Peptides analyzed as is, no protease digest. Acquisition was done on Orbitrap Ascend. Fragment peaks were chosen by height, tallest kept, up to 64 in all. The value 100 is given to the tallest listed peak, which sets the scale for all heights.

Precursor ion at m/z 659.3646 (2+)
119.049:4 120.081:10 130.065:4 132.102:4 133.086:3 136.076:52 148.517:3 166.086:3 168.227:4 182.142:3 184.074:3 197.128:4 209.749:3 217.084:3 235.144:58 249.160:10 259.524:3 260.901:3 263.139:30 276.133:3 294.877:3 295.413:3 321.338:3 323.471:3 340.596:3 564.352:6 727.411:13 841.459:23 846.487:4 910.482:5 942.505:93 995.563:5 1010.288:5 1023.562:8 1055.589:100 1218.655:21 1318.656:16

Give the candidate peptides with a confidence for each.
VYITNYRLYL
Chance of being right: 0.99

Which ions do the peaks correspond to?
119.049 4 ?
120.081 10 ?
130.065 4 ?
132.102 4 y1
133.086 3 ?
136.076 52 Y immonium
148.517 3 ?
166.086 3 ?
168.227 4 ?
182.142 3 ?
184.074 3 ?
197.128 4 ?
209.749 3 ?
217.084 3 ?
235.144 58 a2
249.160 10 ?
259.524 3 ?
260.901 3 ?
263.139 30 b2
276.133 3 ?
294.877 3 ?
295.413 3 ?
321.338 3 ?
323.471 3 ?
340.596 3 ?
564.352 6 y4
727.411 13 y5
841.459 23 y6
846.487 4 ?
910.482 5 b7
942.505 93 y7
995.563 5 a8
1010.288 5 ?
1023.562 8 b8
1055.589 100 y8
1218.655 21 y9
1318.656 16 ?

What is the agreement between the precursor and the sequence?
The calculated m/z comes out at 659.3637, for an error of +1.3 ppm.